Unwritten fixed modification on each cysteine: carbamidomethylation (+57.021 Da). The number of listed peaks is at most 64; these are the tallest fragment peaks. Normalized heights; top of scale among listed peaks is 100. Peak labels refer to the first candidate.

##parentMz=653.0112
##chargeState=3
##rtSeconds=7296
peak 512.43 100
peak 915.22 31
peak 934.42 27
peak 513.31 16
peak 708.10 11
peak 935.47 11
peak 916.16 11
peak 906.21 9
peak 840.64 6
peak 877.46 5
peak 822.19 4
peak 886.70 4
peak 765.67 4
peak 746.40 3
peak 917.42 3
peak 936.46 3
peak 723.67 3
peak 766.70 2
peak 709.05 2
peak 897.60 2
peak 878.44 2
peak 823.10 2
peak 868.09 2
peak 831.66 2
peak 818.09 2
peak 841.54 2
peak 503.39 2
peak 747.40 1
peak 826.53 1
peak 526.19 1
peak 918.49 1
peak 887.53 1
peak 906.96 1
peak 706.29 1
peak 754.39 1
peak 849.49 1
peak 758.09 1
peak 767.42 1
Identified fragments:
- y(8)^2 or y(4), 512.43
- y(11)^2, 708.10
- b(12)^2, 723.67
- y(12)^2, 765.67
- y(13)^2, 822.19
- b(14)^2, 840.64
- y(14)^2, 886.70
- b(15)^2 or y(15)-H2O^2, 906.21
- y(15)^2, 915.22
- b(8)-NH3, 917.42
- b(8)-NH3 isotope, 918.49
- b(8), 934.42
- b(8) isotope, 935.47
Candidates:
- KGELDYLDLRIESFMK	0.90
- KGELDYIDLRIEAFM[Oxidation]K	0.05
Mods: none; Molecular formula: C88H141N21O27S; Calculated monoisotopic mass: 1956.0026 Da; Matched intensity: 75%; Source protein: Peptide ABC transporter substrate-binding protein (B9G79_16565, A0A1Z3NDN3); Protein positions: 195-210; Species: Bdellovibrio bacteriovorus; Measured neutral mass: 1956.012 Da

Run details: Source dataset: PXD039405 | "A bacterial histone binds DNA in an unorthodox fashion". The sample: organism: Bdellovibrio bacteriovorus; material: cells; extract: sucrose gradient top fraction (soluble cytosolic proteins); method: LTQ Orbitrap Velos, CID, 120 min stepped gradient. Protease for the digest: trypsin. Fragmentation | CID. Fragment masses are of low resolution, good to about 0.5 m/z.